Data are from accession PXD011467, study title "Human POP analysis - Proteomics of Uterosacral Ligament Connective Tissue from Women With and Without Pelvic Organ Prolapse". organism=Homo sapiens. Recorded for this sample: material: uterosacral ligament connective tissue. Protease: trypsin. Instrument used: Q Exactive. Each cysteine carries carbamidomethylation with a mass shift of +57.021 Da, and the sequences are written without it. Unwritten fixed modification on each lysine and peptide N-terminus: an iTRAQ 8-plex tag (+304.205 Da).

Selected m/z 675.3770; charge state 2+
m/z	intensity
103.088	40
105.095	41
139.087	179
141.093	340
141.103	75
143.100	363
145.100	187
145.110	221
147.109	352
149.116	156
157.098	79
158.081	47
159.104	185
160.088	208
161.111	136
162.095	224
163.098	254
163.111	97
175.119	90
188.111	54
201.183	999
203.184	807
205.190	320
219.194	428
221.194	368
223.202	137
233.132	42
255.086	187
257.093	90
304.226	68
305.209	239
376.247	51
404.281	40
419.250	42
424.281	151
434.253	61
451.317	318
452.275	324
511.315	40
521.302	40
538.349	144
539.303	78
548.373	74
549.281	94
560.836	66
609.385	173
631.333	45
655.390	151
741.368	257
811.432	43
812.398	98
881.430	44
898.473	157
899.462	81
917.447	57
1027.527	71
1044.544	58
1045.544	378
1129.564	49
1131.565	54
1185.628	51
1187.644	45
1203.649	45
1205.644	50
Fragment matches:
305.209  tag ion
424.281  a(1)
451.317  y(1)
452.275  b(1)
511.315  a(2)
521.302  b(2)-H2O
538.349  y(2)
539.303  b(2)
609.385  y(3)
741.368  b(4)
811.432  y(5)
812.398  b(5)
881.430  b(6)-H2O
898.473  y(6)
Best hit: FSSDASK (0.95)
Mods: only the fixed ones | Chemical formula: C45[13C]14H96N14[15N]2O19 | Calculated mass: 1348.7448 Da | Mass error: -4.0 ppm | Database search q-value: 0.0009 | Protein match: Filamin-C (FLNC, Q14315) | Precursor neutral mass: 1348.739 Da